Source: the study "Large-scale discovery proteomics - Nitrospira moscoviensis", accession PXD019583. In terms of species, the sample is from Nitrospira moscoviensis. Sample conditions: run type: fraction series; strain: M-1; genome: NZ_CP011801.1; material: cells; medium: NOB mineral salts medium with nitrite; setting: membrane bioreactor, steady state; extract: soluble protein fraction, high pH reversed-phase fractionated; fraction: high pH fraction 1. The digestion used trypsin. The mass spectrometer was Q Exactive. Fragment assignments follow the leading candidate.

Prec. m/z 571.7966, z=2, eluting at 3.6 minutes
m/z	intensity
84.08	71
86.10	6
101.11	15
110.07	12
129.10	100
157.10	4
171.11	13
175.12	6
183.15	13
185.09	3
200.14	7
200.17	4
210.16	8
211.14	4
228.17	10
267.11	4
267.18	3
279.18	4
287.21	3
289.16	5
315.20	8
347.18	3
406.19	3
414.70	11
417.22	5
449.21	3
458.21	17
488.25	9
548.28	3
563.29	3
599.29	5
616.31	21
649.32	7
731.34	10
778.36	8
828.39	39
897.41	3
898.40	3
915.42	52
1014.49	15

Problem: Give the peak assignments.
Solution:
m/z 175.12: y1 +R
m/z 289.16: y3 +GG
m/z 417.22: y4 +Q
m/z 488.25: y5 +A
m/z 616.31: y6 +Q
m/z 731.34: y7 +D
m/z 828.39: y8 +P
m/z 414.70: y8^2+
m/z 915.42: y9 +S
m/z 458.21: y9^2+
m/z 1014.49: y10 +V
m/z 228.17: b2 +KV
m/z 315.20: b3 +S
m/z 599.29: y6-NH3
m/z 406.19: y8-NH3^2+
m/z 897.41: y9-H2O
m/z 898.40: y9-NH3
m/z 449.21: y9-H2O^2+
m/z 210.16: b2-H2O
m/z 211.14: b2-NH3
m/z 101.11: a1
m/z 200.17: a2
m/z 287.21: a3
m/z 563.29: parent-NH3^2+
m/z 157.10: SP-CO internal
m/z 185.09: SP internal
m/z 84.08: immonium K-NH3

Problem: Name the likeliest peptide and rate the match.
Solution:
#1 KVSPDQAQGGR: confident, 99%

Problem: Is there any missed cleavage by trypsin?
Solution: Cleavage was missed after K1, for a total of 1.